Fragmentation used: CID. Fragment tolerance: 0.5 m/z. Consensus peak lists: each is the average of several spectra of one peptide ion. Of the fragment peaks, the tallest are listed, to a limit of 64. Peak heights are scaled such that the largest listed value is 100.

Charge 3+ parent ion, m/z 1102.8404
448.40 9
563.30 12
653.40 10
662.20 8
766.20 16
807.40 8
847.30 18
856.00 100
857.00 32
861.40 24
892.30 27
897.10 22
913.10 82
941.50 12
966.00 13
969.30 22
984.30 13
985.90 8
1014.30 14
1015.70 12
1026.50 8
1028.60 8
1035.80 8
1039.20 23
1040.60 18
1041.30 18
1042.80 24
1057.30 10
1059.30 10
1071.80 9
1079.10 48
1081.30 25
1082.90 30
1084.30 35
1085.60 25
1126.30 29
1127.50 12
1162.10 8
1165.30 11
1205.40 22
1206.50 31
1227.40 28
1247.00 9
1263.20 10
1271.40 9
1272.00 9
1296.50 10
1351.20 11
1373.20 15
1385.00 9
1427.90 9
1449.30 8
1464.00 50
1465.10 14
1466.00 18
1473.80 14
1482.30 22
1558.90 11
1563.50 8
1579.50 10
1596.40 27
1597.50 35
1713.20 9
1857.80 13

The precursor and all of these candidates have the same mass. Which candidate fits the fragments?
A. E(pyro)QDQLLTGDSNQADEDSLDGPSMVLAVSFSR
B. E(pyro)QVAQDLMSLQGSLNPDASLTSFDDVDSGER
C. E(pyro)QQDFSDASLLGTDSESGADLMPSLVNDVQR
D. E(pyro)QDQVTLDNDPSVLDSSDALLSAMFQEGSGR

E(pyro)QVAQDLMSLQGSLNPDASLTSFDDVDSGER, candidate B. Match counts for b and y ions: 0 for A, 24 for B, 1 for C and 2 for D.

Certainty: 99%
Annotated peaks:
y6 662.20
b7 766.20
y15++ 807.40
y16++ 856.00
y8 892.30
b8 897.10
y17++ 913.10
y18++ 969.30
b9 984.30
y9 1039.20
b20++ 1040.60
y20++ 1041.30
y10 1126.30
y10 isotope 1127.50
y22++ 1162.10
y23++ 1205.40
y11 1227.40
y24++ 1271.40
y26++ 1385.00
y27++ 1449.30
b28++ 1473.80
b15 or y15-NH3 1596.40